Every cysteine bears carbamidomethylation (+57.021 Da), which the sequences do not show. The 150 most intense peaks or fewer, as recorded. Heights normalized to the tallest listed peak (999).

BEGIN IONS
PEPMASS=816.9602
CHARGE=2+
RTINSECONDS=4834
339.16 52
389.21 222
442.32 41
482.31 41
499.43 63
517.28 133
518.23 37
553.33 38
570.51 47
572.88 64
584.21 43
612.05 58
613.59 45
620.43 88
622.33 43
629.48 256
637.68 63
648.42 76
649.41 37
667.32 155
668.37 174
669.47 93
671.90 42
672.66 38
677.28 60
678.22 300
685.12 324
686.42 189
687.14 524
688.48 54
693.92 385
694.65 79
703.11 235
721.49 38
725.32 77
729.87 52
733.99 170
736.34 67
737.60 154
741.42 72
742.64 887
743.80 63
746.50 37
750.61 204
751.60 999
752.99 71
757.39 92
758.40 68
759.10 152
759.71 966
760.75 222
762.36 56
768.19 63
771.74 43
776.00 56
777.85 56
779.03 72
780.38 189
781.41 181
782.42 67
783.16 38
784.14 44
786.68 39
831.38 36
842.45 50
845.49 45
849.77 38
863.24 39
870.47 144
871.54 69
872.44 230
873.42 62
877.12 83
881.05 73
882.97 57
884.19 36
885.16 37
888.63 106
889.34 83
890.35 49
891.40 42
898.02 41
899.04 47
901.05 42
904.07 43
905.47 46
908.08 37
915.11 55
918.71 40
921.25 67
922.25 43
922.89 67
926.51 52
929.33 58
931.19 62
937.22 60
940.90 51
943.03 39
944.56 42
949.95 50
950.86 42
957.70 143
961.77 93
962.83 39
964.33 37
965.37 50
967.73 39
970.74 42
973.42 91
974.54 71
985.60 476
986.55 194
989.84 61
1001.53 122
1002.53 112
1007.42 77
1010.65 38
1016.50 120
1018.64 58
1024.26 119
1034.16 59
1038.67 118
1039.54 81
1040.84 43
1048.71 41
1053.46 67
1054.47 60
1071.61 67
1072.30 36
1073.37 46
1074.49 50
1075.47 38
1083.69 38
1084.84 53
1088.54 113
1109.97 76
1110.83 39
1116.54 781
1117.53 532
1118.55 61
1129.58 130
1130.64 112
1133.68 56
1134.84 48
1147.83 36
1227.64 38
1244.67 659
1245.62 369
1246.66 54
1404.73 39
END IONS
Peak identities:
m/z 389.21: y3 +KEL
m/z 517.28: y4 +K
m/z 648.42: y5 +M
m/z 1404.73: y12
m/z 703.11: y12(2+)
m/z 759.71: y13(2+) +L
m/z 482.31: b4
m/z 668.37: b6 +VS
m/z 725.32: b7 +G
m/z 872.44: b8 +F
m/z 985.60: b9 +L
m/z 1116.54: b10 +M
m/z 1244.67: b11 +K
m/z 687.14: b12(2+) +K
m/z 751.60: b13(2+) +E
m/z 693.92: y12-H2O(2+)
m/z 750.61: y13-H2O(2+)
m/z 1227.64: b11-NH3
m/z 553.33: a5
m/z 1088.54: a10
m/z 518.23: y4 iso1
m/z 649.41: y5 iso1
m/z 669.47: b6 iso1
m/z 873.42: b8 iso1
m/z 986.55: b9 iso1
m/z 1117.53: b10 iso1
m/z 1245.62: b11 iso1
Shortlist:
* DLPRVSGFLMKKEL [very high]
PTMs: none | Theoretical neutral mass: 1631.9069 Da | Precursor error: -0.6 ppm | Bonds covered: 11 of 13 | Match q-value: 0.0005 | Source protein: Phosphoglycerate kinase (pgk1, O60101) | Protein positions: 178-191 | Taxon: Schizosaccharomyces pombe | Measured neutral mass: 1631.906 Da

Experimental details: The biological source of the sample is Schizosaccharomyces pombe OY26. Conditions of this sample: strain: oy26; material: whole cell lysate; extract: in-gel digest with AspN. The proteins underwent Asp-N digestion. Spectra were acquired by CID fragmentation; the instrument was LTQ Orbitrap Elite. Fragments were measured at unit resolution, so match them within 0.5 m/z.